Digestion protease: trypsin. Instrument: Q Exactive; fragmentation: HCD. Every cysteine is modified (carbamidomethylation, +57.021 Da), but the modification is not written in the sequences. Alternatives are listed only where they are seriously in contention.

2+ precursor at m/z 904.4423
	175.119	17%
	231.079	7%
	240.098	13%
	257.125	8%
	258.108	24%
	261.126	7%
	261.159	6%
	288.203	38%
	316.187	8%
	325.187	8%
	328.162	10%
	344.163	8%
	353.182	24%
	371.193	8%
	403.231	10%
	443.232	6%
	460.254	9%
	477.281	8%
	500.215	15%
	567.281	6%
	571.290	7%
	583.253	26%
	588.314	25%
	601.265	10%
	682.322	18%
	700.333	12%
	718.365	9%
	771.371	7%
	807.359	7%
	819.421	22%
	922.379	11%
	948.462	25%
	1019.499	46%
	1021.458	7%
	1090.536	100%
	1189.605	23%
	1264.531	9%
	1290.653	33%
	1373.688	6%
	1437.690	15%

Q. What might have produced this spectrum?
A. EQIM(+15.99)TVAAETESVDIR (confidence 0.99)

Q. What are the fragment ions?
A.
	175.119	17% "y1"
	231.079	7% "unassigned"
	240.098	13% "b2-18"
	257.125	8% "unassigned"
	258.108	24% "b2"
	261.126	7% "IM(+15.99) internal"
	261.159	6% "unassigned"
	288.203	38% "y2"
	316.187	8% "unassigned"
	325.187	8% "unassigned"
	328.162	10% "unassigned"
	344.163	8% "unassigned"
	353.182	24% "b3-18"
	371.193	8% "b3"
	403.231	10% "y3"
	443.232	6% "unassigned"
	460.254	9% "unassigned"
	477.281	8% "unassigned"
	500.215	15% "b4-18"
	567.281	6% "unassigned"
	571.290	7% "unassigned"
	583.253	26% "unassigned"
	588.314	25% "unassigned"
	601.265	10% "b5-18"
	682.322	18% "unassigned"
	700.333	12% "b6-18"
	718.365	9% "unassigned"
	771.371	7% "b7-18"
	807.359	7% "unassigned"
	819.421	22% "y7"
	922.379	11% "unassigned"
	948.462	25% "y8"
	1019.499	46% "y9"
	1021.458	7% "unassigned"
	1090.536	100% "y10"
	1189.605	23% "y11"
	1264.531	9% "unassigned"
	1290.653	33% "y12"
	1373.688	6% "y13-64"
	1437.690	15% "y13"

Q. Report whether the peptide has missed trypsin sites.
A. Missed cleavages: none.

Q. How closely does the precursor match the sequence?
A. A theoretical m/z of 904.4407 puts the error at +1.7 ppm.

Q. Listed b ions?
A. b2 and b3.

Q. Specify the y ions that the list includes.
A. y1, y2, y3, y7, y8, y9, y10, y11, y12 and y13.